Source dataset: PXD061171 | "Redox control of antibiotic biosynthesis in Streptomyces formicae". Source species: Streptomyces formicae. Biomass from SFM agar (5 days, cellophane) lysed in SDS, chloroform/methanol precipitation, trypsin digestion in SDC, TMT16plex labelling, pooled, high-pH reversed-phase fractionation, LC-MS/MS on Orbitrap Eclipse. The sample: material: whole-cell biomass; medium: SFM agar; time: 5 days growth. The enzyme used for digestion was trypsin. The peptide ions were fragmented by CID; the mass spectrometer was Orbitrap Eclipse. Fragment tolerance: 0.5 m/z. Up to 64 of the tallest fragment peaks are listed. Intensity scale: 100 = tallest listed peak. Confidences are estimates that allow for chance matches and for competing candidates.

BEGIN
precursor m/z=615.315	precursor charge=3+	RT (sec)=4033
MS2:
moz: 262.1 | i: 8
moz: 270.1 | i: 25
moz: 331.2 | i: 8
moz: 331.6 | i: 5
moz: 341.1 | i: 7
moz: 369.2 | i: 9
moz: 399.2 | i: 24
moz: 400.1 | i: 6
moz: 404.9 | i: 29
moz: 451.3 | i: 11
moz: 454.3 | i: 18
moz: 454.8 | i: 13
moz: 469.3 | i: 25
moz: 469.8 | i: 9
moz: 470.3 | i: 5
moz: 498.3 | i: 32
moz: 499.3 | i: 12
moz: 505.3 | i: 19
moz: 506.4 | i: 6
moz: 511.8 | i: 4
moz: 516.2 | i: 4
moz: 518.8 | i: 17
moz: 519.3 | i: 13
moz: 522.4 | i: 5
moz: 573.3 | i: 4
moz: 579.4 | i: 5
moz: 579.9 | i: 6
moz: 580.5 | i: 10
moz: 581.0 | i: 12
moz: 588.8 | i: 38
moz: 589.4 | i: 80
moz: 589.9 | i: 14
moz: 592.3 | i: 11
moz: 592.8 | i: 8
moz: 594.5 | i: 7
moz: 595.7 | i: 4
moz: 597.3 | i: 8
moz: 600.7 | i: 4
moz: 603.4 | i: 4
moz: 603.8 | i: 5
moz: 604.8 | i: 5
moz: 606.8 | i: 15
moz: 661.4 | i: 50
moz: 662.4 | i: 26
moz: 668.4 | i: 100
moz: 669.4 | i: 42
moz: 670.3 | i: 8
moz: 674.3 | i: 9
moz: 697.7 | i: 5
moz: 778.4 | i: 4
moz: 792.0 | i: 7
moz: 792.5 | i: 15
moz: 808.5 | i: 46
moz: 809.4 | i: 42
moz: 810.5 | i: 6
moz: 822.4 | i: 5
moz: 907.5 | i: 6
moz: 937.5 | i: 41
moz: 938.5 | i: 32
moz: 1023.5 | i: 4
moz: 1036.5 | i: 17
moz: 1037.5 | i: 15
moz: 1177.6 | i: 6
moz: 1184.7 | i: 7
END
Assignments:
ion	m/z
y2	262.1
y6^3	270.1
y5^2	331.2
y3	399.2
y3 M+1	400.1
y6^2	404.9
y7^2	454.3
b6^2	469.3
y4	498.3
y4 M+1	499.3
b2	505.3
b2 M+1	506.4
y8^2	511.8
b7^2	518.8
y10-18^2	579.9
y10^2	588.8
b8^2	592.3
y5	661.4
y5 M+1	662.4
b3	668.4
b3 M+1	669.4
b9^2	674.3
b11^2	792.0
y6	808.5
b5	822.4
y7	907.5
b6	937.5
b7	1036.5
Peptide: [TMTpro]-EAYPGDVFYVHSR, 99%
Modifications: a TMTpro tag on the N-terminus
Molecular formula: C79[13C]7H123N19[15N]2O24
Calculated mass: 1842.9225 Da
Protein: ATP synthase subunit alpha (atpA, A0A291QG55)
Organism: Streptomyces formicae
Order not fixed by the main ion series: E1-A2, P4-G5, S12-R13